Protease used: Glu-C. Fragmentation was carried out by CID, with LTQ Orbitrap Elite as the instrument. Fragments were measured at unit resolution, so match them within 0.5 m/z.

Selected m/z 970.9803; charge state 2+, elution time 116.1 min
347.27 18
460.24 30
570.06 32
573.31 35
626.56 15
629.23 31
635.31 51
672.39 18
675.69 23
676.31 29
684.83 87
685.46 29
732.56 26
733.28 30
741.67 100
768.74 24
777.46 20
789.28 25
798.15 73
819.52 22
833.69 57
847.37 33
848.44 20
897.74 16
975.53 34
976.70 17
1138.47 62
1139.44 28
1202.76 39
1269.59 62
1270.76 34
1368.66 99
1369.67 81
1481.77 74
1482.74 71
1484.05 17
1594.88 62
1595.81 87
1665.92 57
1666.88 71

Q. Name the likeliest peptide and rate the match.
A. NAARTDFAQYMVLLAQE - 0.99

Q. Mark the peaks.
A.
  741.67 b13^2+
  1368.66 b12
  684.83 b12^2+
  1369.67 b12 isotope
  1481.77 b13
  798.15 b14^2+
  1482.74 b13 isotope
  1138.47 b10
  1594.88 b14
  1269.59 b11
  1665.92 b15
  833.69 b15^2+
  635.31 b11^2+
  573.31 y5
  1270.76 b11 isotope
  975.53 b9
  847.37 b8
  570.06 b10^2+
  629.23 b6
  460.24 y4
  1139.44 b10 isotope
  732.56 b13-H2O^2+
  819.52 a8
  848.44 b8 isotope
  347.27 y3
  672.39 y6
  976.70 b9 isotope
  897.74 b16^2+

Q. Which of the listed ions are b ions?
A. b6, b8, b9, b10, b11, b12, b13, b14, b15 and b16.

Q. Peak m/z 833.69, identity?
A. Identity of m/z 833.69: b15^2+ - the first 15 residues (NAARTDFAQYMVLLA), charge 2+.